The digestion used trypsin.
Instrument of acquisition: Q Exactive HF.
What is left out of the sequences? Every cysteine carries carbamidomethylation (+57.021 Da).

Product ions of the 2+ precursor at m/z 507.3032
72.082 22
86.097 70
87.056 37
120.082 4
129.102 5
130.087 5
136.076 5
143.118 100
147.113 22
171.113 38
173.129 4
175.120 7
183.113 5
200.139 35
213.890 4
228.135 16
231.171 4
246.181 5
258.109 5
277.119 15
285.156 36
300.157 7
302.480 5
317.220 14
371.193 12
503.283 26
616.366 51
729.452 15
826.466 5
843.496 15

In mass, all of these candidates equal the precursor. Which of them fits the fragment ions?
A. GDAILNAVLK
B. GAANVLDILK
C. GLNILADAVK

The answer is C.

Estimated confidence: high
Annotated peaks: 143.118 = a2+, 86.097 = immonium L/I, 616.366 = y6+, 171.113 = b2+, 87.056 = immonium N, 285.156 = b3+, 200.139 = int. LN-CO, 503.283 = y5+, 72.082 = immonium V, 147.113 = y1+, 228.135 = int. LN, 843.496 = y8+, 729.452 = y7+, 317.220 = y3+, 371.193 = int. LADA, 300.157 = int. LAD, 246.181 = y2+, 130.087 = y1-NH3+, 258.109 = int. ADA, 826.466 = y8-NH3+, 129.102 = y1-H2O+